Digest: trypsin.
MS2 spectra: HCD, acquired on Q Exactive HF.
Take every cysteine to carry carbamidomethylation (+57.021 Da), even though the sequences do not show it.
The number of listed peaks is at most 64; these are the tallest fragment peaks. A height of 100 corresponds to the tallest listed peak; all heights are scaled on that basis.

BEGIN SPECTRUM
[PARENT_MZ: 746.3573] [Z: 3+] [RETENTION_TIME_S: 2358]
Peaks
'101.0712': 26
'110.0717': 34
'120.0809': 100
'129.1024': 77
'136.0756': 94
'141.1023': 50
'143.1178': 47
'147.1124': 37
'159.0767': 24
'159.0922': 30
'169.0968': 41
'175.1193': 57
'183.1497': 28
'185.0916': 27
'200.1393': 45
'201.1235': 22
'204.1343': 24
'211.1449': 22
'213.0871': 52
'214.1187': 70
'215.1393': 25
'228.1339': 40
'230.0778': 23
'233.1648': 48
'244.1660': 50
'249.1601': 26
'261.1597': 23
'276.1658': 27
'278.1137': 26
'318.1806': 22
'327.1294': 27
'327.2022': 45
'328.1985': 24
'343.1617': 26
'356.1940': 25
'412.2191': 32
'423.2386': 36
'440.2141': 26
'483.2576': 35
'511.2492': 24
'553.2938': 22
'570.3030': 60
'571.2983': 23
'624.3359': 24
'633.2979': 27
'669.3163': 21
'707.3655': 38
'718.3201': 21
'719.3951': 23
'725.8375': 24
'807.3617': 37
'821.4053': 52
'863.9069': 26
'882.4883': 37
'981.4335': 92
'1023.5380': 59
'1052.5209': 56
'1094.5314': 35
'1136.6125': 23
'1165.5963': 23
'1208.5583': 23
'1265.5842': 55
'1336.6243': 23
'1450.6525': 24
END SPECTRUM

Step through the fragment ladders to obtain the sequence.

Since the precursor at m/z 746.3573 has charge 3+, its neutral mass is 2236.050 Da.

Beginning at water plus a proton (19.018), read the y ions from the C-terminus:
y1 175.1193: +156.1015 = R
y2 276.1658: +101.0465 = T
y3 423.2386: +147.0728 = F
y4 570.3030: +147.0644 = F
y5 707.3655: +137.0625 = H
y6 821.4053: +114.0398 = N
y7 981.4335: +160.0282 = C(+57.02)
y8 1094.5314: +113.0979 = L/I
y9 1208.5583: +114.0269 = N
y10 1265.5842: +57.0259 = G
y11 1336.6243: +71.0401 = A
y12 1450.6525: +114.0282 = N
Delta (MH+ - last y): 786.40 = unidentified residues

b ions: N-terminus first, starting mass one proton (1.007):
b2 169.0968: +168.0895 = a gap, perhaps A + P
b? 511.2492: +342.1524 = unidentified residues
b? 624.3359: +113.0867 = L/I

Across the two ladders, b 624.3359 to the complement of y 1450.6525: 163.08 = Y

From these steps alone: {168.0895}{342.1524}LYNAGNLCNHFFTR. L = Leu or Ile.

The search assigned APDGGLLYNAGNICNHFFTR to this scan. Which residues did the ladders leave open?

AP accounts for the 168.0895 gap (calc. 168.090).
DGGL accounts for the 342.1524 gap (calc. 342.154).
Its calculated mass is 2236.048 Da, and the precursor gives 2236.050.

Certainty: near certain, 99%
Interpreted peaks: y1 (175.1193); y2 (276.1658); y3 (423.2386); y4 (570.3030); y5 (707.3655); y6 (821.4053); y7 (981.4335); y8 (1094.5314); y9 (1208.5583); y10 (1265.5842); y10²⁺ (633.2979); y11 (1336.6243); y12 (1450.6525); y12²⁺ (725.8375); y13²⁺ (807.3617); y14²⁺ (863.9069); b2 (169.0968); b6 (511.2492); b7 (624.3359); a2 (141.1023); a6 (483.2576); internal-PD-CO (185.0916); internal-NI-CO (200.1393); internal-PD (213.0871); internal-NI (228.1339); internal-DGG (230.0778); internal-YN (278.1137); internal-PDGG (327.1294); internal-DGGL (343.1617); internal-AGNI (356.1940); internal-PDGGL (440.2141); internal-PDGGLL (553.2938); imm. H (110.0717); imm. F (120.0809); imm. Y (136.0756)